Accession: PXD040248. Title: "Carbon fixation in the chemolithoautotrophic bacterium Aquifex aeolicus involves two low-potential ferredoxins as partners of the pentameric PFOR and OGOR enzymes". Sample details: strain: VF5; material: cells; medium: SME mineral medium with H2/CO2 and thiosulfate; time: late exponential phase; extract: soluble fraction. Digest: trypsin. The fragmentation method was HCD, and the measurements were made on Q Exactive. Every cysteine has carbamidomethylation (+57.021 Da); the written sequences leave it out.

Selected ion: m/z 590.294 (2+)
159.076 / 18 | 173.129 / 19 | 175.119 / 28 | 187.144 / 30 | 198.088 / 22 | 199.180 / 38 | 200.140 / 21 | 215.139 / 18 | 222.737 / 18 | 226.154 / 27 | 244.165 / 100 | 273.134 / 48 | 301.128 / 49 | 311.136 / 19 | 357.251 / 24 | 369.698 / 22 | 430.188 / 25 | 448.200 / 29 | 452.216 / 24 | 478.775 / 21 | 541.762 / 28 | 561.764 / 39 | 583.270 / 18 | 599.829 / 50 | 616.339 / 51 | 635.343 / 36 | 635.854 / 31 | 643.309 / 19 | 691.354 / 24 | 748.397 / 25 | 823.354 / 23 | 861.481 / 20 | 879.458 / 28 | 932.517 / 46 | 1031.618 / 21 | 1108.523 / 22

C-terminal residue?
It is lysine (K).

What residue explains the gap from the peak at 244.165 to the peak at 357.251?
The two peaks differ by 113.086; this matches leucine or isoleucine (L/I), residue mass 113.084.

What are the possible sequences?
HYFYPDLPK
Certainty: secure, 98%

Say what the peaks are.
244.17 y2
357.25 y3
879.46 y7
301.13 b2
448.20 b3
823.35 b6
226.15 y2-H2O
430.19 b3-H2O
273.13 a2